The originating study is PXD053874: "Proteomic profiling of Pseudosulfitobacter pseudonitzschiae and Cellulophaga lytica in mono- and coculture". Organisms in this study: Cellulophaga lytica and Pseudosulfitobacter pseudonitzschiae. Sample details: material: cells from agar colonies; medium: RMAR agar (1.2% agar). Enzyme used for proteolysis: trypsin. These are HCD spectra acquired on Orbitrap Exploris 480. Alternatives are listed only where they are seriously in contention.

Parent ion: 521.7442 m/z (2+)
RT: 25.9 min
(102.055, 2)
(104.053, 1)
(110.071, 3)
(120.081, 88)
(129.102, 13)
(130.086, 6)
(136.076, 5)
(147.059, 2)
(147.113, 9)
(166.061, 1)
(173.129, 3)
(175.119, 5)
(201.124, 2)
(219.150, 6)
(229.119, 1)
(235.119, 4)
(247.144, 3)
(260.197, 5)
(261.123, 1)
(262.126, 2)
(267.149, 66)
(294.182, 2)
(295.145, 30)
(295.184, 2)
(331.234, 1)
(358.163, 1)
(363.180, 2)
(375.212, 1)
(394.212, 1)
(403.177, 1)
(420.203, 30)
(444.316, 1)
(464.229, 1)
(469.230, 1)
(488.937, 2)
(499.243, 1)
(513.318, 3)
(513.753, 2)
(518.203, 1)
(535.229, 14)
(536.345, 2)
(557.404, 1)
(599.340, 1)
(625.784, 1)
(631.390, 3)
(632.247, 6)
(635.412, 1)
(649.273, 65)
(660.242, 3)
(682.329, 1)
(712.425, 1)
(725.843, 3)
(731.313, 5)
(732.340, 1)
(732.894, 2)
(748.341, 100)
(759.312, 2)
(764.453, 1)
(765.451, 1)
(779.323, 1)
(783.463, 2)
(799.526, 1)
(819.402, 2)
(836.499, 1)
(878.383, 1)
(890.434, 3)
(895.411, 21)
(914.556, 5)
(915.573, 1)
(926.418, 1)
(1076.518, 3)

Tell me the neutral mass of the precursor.
1041.474 Da, where the mass equals 2 times (m/z − 1.00728).

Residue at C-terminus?
Arginine, symbol R.

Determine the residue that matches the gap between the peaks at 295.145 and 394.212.
Delta = 99.067; match: valine (V) (residue mass 99.068).

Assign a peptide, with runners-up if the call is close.
1. FFVNDGGMR 0.99

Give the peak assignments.
104.053 is immonium M, 120.081 is immonium F, 175.119 is y(1), 219.150 is int(FV-28), 247.144 is int(FV), 267.149 is a(2), 295.145 is b(2), 363.180 is y(3), 394.212 is b(3), 403.177 is y(4)-17, 420.203 is y(4), 518.203 is y(5)-17, 535.229 is y(5), 632.247 is y(6)-17, 649.273 is y(6), 731.313 is y(7)-17, 748.341 is y(7), 878.383 is y(8)-17, 895.411 is y(8)

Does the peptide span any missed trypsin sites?
The peptide contains none.